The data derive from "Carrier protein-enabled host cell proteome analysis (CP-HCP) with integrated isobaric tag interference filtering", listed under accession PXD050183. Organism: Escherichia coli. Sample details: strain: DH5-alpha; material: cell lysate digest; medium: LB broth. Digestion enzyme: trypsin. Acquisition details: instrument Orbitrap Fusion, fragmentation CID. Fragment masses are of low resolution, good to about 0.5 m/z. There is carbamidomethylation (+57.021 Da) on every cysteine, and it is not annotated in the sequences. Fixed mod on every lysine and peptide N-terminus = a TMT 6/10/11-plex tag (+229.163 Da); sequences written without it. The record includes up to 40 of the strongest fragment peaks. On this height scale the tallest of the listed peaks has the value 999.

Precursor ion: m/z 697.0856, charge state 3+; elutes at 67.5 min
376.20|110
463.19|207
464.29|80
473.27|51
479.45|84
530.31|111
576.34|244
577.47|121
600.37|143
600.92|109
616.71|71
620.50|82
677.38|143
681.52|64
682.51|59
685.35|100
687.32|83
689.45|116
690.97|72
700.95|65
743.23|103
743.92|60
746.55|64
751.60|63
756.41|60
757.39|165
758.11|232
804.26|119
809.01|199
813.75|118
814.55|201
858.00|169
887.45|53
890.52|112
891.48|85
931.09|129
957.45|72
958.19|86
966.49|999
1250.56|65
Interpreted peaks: y1 +K at 376.20 | y2 +S at 463.19 | y3 +L at 576.34 | y4 +I at 689.45 | y5 +G at 746.55 | y7 +GS at 890.52 | y14^2+ at 887.45 | b6 at 957.45 | b6^2+ at 479.45 | b8^2+ +IE at 600.37 | b11^2+ +GSG at 700.95 | b12^2+ +I at 757.39 | b13^2+ +L at 813.75 | b4-18 at 681.52 | y11-17^2+ or y11-18^2+ at 687.32 | y2 isotope at 464.29 | y3 isotope at 577.47
Top hit: SLLREEIEGSGILSK, probability 0.99
Modifications: only the fixed ones
Formula: C86[13C]8H163N21[15N]2O29
Calculated monoisotopic mass: 2088.2196 Da
Explained intensity: 36%
Cleavages seen: 8 of 14
Precursor neutral mass: 2088.235 Da
Residues whose order the peaks leave open: L2-E6, I7-E8, G9-S10